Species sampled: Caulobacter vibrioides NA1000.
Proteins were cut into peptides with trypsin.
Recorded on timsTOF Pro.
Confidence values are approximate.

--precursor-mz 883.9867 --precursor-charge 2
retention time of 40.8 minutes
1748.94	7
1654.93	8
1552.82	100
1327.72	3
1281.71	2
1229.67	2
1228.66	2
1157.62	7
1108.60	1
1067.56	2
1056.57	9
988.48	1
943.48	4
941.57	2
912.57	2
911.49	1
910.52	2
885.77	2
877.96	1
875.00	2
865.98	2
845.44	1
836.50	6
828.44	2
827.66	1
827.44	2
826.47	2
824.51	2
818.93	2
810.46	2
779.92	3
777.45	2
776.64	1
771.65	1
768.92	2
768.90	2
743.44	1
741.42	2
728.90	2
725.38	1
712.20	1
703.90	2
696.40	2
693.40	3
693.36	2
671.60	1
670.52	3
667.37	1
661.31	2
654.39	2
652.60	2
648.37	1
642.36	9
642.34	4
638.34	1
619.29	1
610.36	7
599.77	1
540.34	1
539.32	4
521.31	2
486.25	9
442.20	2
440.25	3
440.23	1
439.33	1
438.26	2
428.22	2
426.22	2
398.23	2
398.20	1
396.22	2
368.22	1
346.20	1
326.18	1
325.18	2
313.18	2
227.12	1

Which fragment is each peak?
{"internal-PGAVA": 396.22, "b5": 440.25, "y4": 486.25, "b6-H2O": 521.31, "b6": 539.32, "b7": 610.36, "y5": 642.36, "b8-H2O": 693.40, "y6": 741.42, "b16^2": 810.46, "y16-NH3^2": 818.93, "y16^2": 827.44, "y8": 943.48, "y9": 1056.57, "y10": 1157.62, "y11": 1228.66, "y11+i": 1229.67, "b13": 1281.71, "y12": 1327.72, "y15": 1552.82}

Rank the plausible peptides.
#1 ITPGAVATLDSVRPQIE [99%]

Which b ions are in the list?
b5, b6, b7, b13 and b16.